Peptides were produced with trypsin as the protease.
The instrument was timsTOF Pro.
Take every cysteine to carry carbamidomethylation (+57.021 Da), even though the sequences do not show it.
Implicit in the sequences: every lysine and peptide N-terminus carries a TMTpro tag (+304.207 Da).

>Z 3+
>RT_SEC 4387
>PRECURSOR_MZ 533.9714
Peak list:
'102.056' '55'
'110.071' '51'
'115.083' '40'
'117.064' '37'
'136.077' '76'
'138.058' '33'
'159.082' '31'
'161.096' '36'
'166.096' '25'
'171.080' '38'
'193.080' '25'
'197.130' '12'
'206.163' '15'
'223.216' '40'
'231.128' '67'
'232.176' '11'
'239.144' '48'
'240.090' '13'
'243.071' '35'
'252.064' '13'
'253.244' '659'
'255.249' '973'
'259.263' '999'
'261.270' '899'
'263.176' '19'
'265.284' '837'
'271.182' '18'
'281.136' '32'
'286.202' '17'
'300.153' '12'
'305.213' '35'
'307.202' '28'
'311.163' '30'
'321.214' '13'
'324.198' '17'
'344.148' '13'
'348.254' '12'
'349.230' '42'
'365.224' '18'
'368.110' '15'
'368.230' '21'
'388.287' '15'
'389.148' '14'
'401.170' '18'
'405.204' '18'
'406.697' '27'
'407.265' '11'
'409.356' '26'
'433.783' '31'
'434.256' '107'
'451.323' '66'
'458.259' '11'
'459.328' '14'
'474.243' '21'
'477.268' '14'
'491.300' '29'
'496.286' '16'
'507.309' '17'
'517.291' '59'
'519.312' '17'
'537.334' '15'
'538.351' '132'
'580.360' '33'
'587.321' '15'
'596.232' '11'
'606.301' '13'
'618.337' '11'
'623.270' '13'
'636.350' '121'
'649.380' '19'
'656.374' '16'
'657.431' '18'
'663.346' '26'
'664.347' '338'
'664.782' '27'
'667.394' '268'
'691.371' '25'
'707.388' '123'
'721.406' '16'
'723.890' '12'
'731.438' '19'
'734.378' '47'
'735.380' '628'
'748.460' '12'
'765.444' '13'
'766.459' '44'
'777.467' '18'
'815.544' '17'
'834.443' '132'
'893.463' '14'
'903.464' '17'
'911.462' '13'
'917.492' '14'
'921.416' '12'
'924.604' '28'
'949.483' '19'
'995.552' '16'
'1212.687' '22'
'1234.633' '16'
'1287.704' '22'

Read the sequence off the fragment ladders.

The precursor ion (m/z 533.9714, charge 3+) has a neutral mass of 1598.892 Da.

y-ion ladder, read starting at the C-terminus, from H2O plus a proton (19.018):
y1 451.323: +432.305 = K(+304.21)
y2 538.351: +87.028 = S
y3 667.394: +129.043 = E
y4 766.459: +99.065 = V
Subtract the last y ion from the whole peptide (MH+): 833.44 = a stretch that the mass alone does not identify

From a start of one proton (1.007), the b ions read from the N-terminal end:
b1 434.256: +433.249 = E with the terminal +304.21
b3 664.347: +230.091 = perhaps E + T, or M + V (order unknown)
b4 735.380: +71.033 = A
b5 834.443: +99.063 = V

The steps fix E{230.091}AVVESK, where a mass stands for residues that they leave open.

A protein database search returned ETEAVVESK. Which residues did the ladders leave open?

- TE: calculated 230.090, observed 230.091
Total: 1598.901 Da calculated, 1598.892 Da from the precursor.

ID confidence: 99%
Peak identities: 102.06 immonium E; 300.15 internal-EAV; 305.21 intact tag; 434.26 b1; 451.32 y1; 507.31 a2; 517.29 b2-18; 538.35 y2; 636.35 a3; 649.38 y3-18; 664.35 b3; 667.39 y3; 707.39 a4; 735.38 b4; 748.46 y4-18; 766.46 y4; 834.44 b5